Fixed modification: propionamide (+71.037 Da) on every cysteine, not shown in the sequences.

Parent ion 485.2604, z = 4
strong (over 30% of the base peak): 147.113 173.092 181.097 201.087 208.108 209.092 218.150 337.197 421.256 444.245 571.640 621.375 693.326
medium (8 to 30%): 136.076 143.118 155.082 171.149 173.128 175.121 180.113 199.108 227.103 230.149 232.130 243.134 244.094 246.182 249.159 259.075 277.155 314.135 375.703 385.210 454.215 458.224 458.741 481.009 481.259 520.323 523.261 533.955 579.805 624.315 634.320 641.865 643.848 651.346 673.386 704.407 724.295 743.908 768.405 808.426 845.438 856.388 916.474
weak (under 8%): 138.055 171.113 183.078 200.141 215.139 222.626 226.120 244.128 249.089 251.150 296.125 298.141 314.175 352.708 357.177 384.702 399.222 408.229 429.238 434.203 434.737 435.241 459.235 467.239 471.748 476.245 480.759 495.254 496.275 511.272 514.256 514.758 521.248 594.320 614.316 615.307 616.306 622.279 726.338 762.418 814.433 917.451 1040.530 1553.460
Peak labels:
* 147.113 = y1 +K
* 218.150 = y2 +A
* 444.245 = y4 +PE
* 222.626 = y4 2+
* 673.386 = y6 +TK
* 337.197 = y6 2+
* 845.438 = y8 +GD
* 916.474 = y9 +A
* 458.741 = y9 2+
* 523.261 = y10 2+ +E
* 579.805 = y11 2+ +L
* 643.848 = y12 2+ +K
* 743.908 = y14 2+ +SL
* 496.275 = y14 3+
* 808.426 = y15 2+ +E
* 571.640 = y16 3+ +P
* 226.120 = b2 +QP
* 200.141 = y2-H2O
* 514.256 = y10-H2O 2+
* 208.108 = b2-H2O
* 209.092 = b2-NH3
* 434.203 = b4-H2O
* 634.320 = b6-H2O
* 762.418 = b7-H2O
* 624.315 = b12-H2O 2+
* 480.759 = prec-H2O 4+
* 244.094 = internal AGD
* 296.125 = internal PES-H2O
* 298.141 = internal PEA
* 314.135 = internal PES
* 514.758 = y10-H2O 2+ iso1
Top candidate: QPPESLKLEAGDTKPEAK, almost certain
Mods: none
Chemical formula: C84H140N22O30
Explained intensity: 40%
Bonds covered: 12 of 17
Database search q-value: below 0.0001
Precursor neutral mass: 1937.012 Da

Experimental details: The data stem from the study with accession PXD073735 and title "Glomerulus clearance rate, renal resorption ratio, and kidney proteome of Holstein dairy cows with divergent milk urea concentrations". The sample material stems from Bos taurus. Conditions of this sample: strain: German Holstein; material: kidney cortex and medulla; medium: total mixed ration, 15% crude protein. The protein sample was treated with trypsin for digestion. The instrument in this experiment was Q Exactive HF.